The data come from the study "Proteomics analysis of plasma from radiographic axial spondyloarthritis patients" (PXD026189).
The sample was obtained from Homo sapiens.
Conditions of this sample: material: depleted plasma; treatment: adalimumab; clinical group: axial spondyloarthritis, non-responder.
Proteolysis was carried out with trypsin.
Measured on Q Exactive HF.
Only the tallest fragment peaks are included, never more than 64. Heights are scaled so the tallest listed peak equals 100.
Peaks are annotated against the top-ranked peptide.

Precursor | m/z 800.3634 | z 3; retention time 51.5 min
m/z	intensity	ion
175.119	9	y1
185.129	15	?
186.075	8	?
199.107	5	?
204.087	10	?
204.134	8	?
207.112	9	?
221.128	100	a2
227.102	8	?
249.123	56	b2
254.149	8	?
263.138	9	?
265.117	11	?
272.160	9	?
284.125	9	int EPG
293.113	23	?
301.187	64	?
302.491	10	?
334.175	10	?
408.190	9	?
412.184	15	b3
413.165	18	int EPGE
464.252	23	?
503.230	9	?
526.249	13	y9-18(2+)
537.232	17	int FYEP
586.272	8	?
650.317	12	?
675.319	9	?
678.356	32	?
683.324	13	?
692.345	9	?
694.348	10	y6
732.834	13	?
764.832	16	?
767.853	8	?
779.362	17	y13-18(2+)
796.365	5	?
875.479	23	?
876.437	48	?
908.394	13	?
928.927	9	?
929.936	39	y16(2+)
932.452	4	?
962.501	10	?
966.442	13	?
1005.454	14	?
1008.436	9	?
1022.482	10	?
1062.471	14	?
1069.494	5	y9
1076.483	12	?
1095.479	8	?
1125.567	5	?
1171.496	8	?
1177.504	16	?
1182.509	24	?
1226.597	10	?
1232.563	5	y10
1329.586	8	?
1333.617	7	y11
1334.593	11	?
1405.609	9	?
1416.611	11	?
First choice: TFYEPGEEITYSC(cam)KP(ox)GYVSR
P(correct): 35%
Precursor neutral mass: 2398.068 Da